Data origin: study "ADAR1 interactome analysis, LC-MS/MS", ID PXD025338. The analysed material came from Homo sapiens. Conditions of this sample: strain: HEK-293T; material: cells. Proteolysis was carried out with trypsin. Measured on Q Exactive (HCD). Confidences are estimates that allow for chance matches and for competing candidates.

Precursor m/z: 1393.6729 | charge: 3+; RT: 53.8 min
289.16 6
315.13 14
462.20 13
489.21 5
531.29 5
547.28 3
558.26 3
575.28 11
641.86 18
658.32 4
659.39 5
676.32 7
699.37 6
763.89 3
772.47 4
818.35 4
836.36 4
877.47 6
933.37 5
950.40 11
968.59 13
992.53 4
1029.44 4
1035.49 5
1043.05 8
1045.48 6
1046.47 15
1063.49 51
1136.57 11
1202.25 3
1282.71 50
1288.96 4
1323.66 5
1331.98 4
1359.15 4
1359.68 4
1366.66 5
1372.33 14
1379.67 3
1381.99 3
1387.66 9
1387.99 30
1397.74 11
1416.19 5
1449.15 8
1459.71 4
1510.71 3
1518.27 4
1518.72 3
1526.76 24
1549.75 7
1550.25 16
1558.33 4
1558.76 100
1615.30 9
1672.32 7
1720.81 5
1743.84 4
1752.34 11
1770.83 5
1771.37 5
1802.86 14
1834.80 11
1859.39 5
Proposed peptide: NAEFLTC(cam)NIPTSNASNNM(ox)VTTEKVEN(deam)GQEPVIKLENR [99%]
Modified residues: carbamidomethylation on C7, oxidation on M18 and deamidation on N26; Elemental formula: C174H284N50O65S2; Matched intensity: 87%; Cleavages seen: 20 of 36; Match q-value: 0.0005; Protein match: Double-stranded RNA-specific adenosine deaminase (ADAR, P55265); Location: 386-422; Organism: Homo sapiens; Neutral mass: 4177.997 Da
Fragment assignments: 289.16 y2 | 315.13 b3 | 462.20 b4 | 489.21 int LTC(cam)N | 531.29 y4 | 547.28 a5 | 558.26 b5-NH3 | 575.28 b5 | 641.86 y11²⁺ | 658.32 b6-H2O | 676.32 b6 | 699.37 y12²⁺ | 763.89 y13²⁺ | 772.47 y6 | 818.35 b7-H2O | 836.36 b7 | 877.47 y15²⁺ | 933.37 b8-NH3 | 950.40 b8 | 968.59 y8 | 1035.49 a9 | 1043.05 y18²⁺ | 1045.48 b9-H2O | 1046.47 b9-NH3 | 1063.49 b9 | 1282.71 y11 | 1288.96 y34³⁺ | 1323.66 y23²⁺ | 1331.98 y35³⁺ | 1372.33 precursor-CH4SO³⁺ | 1387.66 precursor-H2O³⁺ | 1387.99 precursor-NH3³⁺ | 1397.74 y12 | 1416.19 y25²⁺ | 1449.15 b26²⁺ | 1459.71 y26²⁺ | 1526.76 y28-CH4SO²⁺ | 1549.75 y28-H2O²⁺ | 1550.25 y28-NH3²⁺ | 1558.76 y28²⁺ | 1615.30 y29²⁺ | 1672.32 y30²⁺ | 1743.84 y31-NH3²⁺ | 1752.34 y31²⁺ | 1802.86 y32²⁺ | 1859.39 y33²⁺